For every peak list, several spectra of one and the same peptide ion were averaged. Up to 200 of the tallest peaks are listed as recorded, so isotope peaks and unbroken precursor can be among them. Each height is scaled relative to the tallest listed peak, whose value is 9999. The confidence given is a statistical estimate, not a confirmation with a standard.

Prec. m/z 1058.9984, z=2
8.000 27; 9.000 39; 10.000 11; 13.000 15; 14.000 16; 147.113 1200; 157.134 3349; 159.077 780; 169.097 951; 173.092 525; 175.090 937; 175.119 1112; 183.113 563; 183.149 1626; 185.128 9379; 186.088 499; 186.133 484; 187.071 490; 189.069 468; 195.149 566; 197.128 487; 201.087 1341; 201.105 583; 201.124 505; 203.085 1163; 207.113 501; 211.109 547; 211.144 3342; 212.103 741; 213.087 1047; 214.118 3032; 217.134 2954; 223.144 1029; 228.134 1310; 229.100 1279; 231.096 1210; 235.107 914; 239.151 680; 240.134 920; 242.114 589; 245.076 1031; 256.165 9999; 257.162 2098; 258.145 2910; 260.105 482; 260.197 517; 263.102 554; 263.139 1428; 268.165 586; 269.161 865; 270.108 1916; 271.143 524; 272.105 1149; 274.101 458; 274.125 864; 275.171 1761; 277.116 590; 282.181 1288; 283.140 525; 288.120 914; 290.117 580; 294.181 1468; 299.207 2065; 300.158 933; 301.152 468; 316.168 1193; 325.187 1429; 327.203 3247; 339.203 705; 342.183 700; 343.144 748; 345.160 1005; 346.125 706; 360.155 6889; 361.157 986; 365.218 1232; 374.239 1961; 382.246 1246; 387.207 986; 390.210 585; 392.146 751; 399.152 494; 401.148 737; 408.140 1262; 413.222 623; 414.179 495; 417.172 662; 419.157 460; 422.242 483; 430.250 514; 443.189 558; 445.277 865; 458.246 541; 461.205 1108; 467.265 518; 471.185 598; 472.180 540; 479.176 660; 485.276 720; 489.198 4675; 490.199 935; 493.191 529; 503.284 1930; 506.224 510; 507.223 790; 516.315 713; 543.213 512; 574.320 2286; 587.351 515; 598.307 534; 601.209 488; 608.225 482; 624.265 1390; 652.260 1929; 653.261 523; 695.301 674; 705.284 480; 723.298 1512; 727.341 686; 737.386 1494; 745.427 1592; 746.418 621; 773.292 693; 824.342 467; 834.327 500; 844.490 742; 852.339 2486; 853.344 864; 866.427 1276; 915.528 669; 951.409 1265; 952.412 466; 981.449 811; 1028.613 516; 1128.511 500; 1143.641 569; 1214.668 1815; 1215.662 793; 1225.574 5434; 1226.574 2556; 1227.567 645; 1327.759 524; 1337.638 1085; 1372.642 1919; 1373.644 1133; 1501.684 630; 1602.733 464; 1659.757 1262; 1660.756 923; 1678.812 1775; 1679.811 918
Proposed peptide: LAAAMGTEFPFDEYAEVQK, probability 99%
Elemental formula: C96H141N21O31S
Cleavages seen: 17 of 18
Ion assignments:
ion	m/z
y1	147.113
y2	275.171
y3	374.239
y4	503.284
y5	574.320
y6	737.386
y7	866.427
y8	981.449
y9	1128.511
y10	1225.574
y11	1372.642
y12	1501.684
y13	1602.733
y14	1659.757
b2	185.128
b3	256.165
b4	327.203
b5	458.246
y2-H2O	257.162
y2-NH3	258.145
y4-H2O	485.276
b7-H2O	598.307
b8-H2O	727.341
a2	157.134
a4	299.207
a5	430.250
internal AAA	214.118
internal AMG	260.105
internal GTE-H2O	270.108
internal MGT-H2O	272.105
internal AAM	274.125
internal GTE	288.120
internal MGT	290.117
internal AEV	300.158
internal AAAM	345.160
internal PFD	360.155
internal AMGT	361.157
internal FDE	392.146
internal DEY	408.140
internal MGTE	419.157
internal DEYA	479.176
internal PFDE	489.198
internal EYAE	493.191
internal FPFD	507.223
internal PFDEY	652.260
internal PFDEYA	723.298
b2 iso1	186.133
internal PFDE iso1	490.199
internal PFDEY iso1	653.261
y10 iso1	1226.574
y10 iso2	1227.567
y11 iso1	1373.644
y14 iso1	1660.756

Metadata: The sample was obtained from Escherichia coli. Fragmentation was done with HCD.